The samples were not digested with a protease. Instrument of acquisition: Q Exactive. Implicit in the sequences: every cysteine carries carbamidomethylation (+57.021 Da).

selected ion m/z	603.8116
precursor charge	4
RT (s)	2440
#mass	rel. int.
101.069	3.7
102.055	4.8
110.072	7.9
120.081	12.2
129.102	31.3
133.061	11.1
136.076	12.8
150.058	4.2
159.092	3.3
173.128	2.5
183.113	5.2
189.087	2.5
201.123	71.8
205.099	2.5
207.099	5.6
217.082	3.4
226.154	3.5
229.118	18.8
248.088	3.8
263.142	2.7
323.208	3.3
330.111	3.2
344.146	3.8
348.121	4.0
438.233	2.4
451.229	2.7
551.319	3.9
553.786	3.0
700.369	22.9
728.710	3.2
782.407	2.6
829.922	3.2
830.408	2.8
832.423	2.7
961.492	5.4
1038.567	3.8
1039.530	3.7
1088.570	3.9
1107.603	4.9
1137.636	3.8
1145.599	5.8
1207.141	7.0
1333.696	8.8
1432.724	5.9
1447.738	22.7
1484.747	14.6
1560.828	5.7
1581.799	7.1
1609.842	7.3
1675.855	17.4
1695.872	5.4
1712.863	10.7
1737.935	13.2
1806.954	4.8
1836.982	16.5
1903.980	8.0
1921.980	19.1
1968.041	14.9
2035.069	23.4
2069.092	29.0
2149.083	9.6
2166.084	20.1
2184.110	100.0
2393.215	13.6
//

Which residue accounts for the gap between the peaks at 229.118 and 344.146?
With a residue mass of 115.027, aspartate (D) matches the gap of 115.028.

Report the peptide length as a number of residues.
23 residues long.

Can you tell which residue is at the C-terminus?
M, that is, methionine.

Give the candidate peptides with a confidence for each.
DLDTMVKEQKGKGPGGAPPKDLM
P(correct): 99%

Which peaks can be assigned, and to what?
2184.110: y21; 201.123: a2; 2069.092: y20; 2035.069: b20; 700.369: y6; 2166.084: y21-18; 229.118: b2; 1836.982: y18; 1968.041: y19; 1737.935: y17; 1712.863: b17; 1609.842: y16; 102.055: Imm-E; 150.058: y1; 348.121: internal-DTM; 551.319: internal-PPKDL; 344.146: b3; 1039.530: y11; 226.154: internal-PK; 217.082: internal-DT; 323.208: internal-PPK; 728.710: y21^3+; 330.111: internal-DTM-18; 263.142: y2; 189.087: internal-DT-28; 438.233: internal-PPKD

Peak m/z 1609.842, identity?
For m/z 1609.842, the assignment is y16: the last 16 residues (EQKGKGPGGAPPKDLM), charge 1+.

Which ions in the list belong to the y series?
y1, y2, y6, y11, y16, y17, y18, y19, y20 and y21.

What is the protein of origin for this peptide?
Gastrokine-1 (Gkn1, Q9CR36), residues 96 to 118.